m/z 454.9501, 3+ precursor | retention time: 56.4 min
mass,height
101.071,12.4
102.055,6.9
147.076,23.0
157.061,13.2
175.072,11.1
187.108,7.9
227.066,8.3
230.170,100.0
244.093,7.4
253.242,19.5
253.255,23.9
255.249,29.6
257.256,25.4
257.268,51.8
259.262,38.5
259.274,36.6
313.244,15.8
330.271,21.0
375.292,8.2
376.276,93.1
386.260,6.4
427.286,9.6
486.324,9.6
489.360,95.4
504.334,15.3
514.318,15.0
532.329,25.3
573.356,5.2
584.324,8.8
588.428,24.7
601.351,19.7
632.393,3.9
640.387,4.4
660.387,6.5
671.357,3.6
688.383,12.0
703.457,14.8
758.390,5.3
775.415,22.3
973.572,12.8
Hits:
1. SSK[+229.1629]QDVIK[+229.1629]: high, 99%
PTMs: a TMT 6/10/11-plex tag on K3 and a TMT 6/10/11-plex tag on K8 | Elemental formula: C54[13C]8H109N13[15N]2O18 | Precursor mass error: +0.0 ppm | Cleavages seen: 6 of 7 | Organism: Mytilus galloprovincialis | Measured neutral mass: 1361.828 Da | Order not shown by the fragments: none
Peaks accounted for: 101.07 (immonium Q), 147.08 (a2), 157.06 (b2-H2O), 175.07 (b2), 230.17 (whole tag), 244.09 (QD internal), 376.28 (y1), 486.32 (K[+229.1629]Q internal), 489.36 (y2), 504.33 (a3), 514.32 (b3-H2O), 532.33 (b3), 573.36 (SK[+229.1629]Q internal), 588.43 (y3), 601.35 (K[+229.1629]QD internal), 632.39 (a4), 660.39 (b4), 688.38 (SK[+229.1629]QD internal), 703.46 (y4), 758.39 (b5-NH3), 775.42 (b5)

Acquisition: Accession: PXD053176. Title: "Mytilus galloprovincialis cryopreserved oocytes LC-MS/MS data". Source organism: Mytilus galloprovincialis. Experimental condition: material: oocytes; multiplexed conditions: seawater control, DMSO 1.5 M, ethylene glycol 1.5 M, each cryoprotectant with flash freezing or monitored slow freezing; fraction: 3. Proteins were digested with trypsin. Tandem mass spectra were obtained on LTQ Orbitrap Elite.